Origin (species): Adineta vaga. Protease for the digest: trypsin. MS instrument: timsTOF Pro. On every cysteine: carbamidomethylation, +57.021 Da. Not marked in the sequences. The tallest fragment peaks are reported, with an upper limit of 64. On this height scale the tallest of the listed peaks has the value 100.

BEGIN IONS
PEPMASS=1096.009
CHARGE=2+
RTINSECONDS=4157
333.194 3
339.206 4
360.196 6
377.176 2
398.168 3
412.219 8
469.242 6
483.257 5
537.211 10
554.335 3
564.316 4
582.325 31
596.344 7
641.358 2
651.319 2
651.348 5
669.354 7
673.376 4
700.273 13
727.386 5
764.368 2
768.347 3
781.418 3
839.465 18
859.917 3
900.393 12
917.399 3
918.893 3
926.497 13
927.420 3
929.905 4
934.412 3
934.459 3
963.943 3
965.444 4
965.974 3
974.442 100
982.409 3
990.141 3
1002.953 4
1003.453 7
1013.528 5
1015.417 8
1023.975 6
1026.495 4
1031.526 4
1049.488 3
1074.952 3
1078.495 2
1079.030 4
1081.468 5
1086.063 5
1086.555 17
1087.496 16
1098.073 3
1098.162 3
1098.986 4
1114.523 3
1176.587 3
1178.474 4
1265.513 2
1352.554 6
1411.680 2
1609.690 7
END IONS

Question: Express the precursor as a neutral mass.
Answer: 2190.003 Da, where the mass equals 2 times (m/z − 1.00728).

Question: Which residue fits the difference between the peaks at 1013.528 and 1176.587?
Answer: Difference 163.059, in line with tyrosine (Y) (residue mass 163.063).

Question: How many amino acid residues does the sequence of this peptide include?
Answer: 21 residues in total.

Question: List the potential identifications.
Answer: SGVPAGISGLSSYDSLYCDSR
Est. probability: 99%
Could also be: none found

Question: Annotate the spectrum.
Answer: 974.442 -> y18^2, 582.325 -> b7, 839.465 -> b10, 1087.496 -> p-17^2, 700.273 -> y5, 926.497 -> b11, 900.393 -> y7, 537.211 -> y4, 1015.417 -> y8, 412.219 -> b5, 669.354 -> b8, 1609.690 -> y14, 1023.975 -> y19^2, 1352.554 -> y11, 469.242 -> b6, 483.257 -> internal-PAGISG, 651.348 -> b8-18, 1013.528 -> b12, 564.316 -> b7-18, 1178.474 -> y9, 339.206 -> internal-PAGI, 965.444 -> y18-18^2, 1176.587 -> b13, 917.399 -> y17-17^2, 1265.513 -> y10, 377.176 -> y3

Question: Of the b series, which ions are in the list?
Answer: b5, b6, b7, b8, b10, b11, b12 and b13.

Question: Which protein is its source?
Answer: Glycosyl hydrolase-like 10 domain-containing protein (EDS130_LOCUS22249, A0A815E7W4, Adineta ricciae), residues 309 to 329; number of other genes with the same peptide: 12.